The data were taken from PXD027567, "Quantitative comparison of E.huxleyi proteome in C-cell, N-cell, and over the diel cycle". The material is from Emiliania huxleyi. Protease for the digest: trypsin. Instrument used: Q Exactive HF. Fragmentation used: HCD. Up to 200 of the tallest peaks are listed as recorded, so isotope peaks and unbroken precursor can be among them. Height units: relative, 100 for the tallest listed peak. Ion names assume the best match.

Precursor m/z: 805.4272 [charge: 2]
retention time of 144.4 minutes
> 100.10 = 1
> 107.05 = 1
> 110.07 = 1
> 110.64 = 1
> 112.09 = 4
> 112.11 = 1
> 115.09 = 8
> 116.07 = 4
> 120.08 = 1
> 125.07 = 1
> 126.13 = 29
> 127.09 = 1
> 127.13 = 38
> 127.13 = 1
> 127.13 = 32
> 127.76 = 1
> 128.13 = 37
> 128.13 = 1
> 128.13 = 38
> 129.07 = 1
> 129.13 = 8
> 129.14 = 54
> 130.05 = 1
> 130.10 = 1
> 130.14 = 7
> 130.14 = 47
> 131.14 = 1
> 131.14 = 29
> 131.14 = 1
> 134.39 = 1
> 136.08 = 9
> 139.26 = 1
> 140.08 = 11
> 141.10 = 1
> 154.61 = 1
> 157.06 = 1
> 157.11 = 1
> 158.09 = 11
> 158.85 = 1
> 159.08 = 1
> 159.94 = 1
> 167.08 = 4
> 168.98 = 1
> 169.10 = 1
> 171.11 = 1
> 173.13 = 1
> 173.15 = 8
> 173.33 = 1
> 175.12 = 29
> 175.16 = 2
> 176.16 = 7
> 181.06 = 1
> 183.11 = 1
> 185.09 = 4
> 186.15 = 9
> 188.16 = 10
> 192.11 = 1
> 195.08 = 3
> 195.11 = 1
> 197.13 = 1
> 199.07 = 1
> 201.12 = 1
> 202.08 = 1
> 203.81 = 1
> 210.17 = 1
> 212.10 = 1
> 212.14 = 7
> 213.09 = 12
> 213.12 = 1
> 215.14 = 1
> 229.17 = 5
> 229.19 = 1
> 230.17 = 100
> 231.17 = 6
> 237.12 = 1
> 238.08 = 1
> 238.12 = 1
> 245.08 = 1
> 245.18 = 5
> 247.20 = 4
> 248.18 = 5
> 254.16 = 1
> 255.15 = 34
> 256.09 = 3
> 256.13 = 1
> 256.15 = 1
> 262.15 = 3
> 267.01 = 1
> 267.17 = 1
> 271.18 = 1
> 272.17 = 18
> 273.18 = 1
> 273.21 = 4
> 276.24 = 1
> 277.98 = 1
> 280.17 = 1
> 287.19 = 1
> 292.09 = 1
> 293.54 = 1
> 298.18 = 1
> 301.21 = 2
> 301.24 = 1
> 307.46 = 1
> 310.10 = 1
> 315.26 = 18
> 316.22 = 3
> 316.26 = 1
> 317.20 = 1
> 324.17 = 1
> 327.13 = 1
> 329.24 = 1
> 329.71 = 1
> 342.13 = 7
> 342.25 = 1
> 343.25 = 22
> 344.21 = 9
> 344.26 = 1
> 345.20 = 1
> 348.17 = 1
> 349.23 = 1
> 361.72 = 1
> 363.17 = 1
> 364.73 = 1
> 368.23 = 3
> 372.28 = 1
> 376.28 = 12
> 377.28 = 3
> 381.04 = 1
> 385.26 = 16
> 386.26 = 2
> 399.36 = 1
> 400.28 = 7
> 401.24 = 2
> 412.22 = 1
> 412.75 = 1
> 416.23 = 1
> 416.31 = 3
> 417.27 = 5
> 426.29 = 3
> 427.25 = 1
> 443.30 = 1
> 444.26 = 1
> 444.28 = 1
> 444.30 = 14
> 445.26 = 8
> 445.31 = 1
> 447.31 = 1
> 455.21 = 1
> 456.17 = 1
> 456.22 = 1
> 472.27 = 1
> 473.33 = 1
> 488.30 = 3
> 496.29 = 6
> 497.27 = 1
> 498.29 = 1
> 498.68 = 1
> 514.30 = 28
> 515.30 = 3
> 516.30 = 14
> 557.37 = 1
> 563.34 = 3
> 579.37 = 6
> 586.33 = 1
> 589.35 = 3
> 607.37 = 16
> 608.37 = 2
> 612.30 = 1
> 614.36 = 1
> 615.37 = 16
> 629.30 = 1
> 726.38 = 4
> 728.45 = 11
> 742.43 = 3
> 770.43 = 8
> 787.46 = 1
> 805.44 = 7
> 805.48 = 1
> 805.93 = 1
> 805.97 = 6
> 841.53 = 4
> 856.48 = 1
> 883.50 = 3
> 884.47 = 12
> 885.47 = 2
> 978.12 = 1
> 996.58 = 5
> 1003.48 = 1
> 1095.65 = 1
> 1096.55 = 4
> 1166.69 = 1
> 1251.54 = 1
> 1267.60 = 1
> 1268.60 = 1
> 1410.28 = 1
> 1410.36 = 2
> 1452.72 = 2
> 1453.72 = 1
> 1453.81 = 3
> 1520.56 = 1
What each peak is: 175.12: y1+ +R, 272.17: y2+ +P, 385.26: y3+ +L, 514.30: y4+ +E, 726.38: y6+ +PD, 1003.48: y8+ +YN, 1267.60: y10+ +TY, 343.25: b1+ +[+229.1629]-L, 444.30: b2+ +T, 607.37: b3+ +Y, 770.43: b4+ +Y, 884.47: b5+ +N, 1096.55: b7+ +PD, 157.11: y1-H2O+, 158.09: y1-NH3+, 254.16: y2-H2O+, 255.15: y2-NH3+, 368.23: y3-NH3+, 496.29: y4-H2O+, 497.27: y4-NH3+, 612.30: y5-NH3+, 426.29: b2-H2O+, 589.35: b3-H2O+, 315.26: a1+, 416.31: a2+, 579.37: a3+, 742.43: a4+, 856.48: a5+, 185.09: internal PD-CO, 212.10: internal NP, 213.09: internal PD, 245.08: internal DE, 327.13: internal NPD, 342.13: internal PDE, 455.21: internal PDEL, 456.17: internal NPDE, 112.09: imm(R-NH3), 136.08: imm(Y), 230.17: intact tag, 126.13: reporter, 127.13: reporter, 127.13: reporter, 127.13: reporter, 128.13: reporter, 128.13: reporter, 128.13: reporter, 129.13: reporter, 129.14: reporter, 130.14: reporter, 130.14: reporter, 131.14: reporter, 131.14: reporter, 131.14: reporter, 231.17: intact tag isotope, 256.15: y2-NH3+ isotope, 273.18: y2+ isotope, 316.26: a1+ isotope, 344.26: b1+ isotope, 386.26: y3+ isotope, 445.31: b2+ isotope, 515.30: y4+ isotope, 608.37: b3+ isotope, 885.47: b5+ isotope, 1268.60: y10+ isotope
Top candidate: [+229.1629]-LTYYNPDELPR
Match probability: 0.99
Other candidates: none close
Modified residues: a TMT 6/10/11-plex tag on the N-terminus | Molecular formula: C71[13C]4H113N16[15N]O22 | Calculated mass: 1608.8351 Da | Protein match: C2 domain-containing protein (EMIHUDRAFT_111026, R1FHL7)
Probably mixed in: [+229.1629]-NTAVILPSLNSPR/2 at m/z 805.98, with 445.26: b2+, 516.30: b3+, 586.33: y5+, 615.37: b4+, 728.45: b5+, 841.53: b6+, 883.50: y8+, 996.58: y9+, 1095.65: y10+, 1166.69: y11+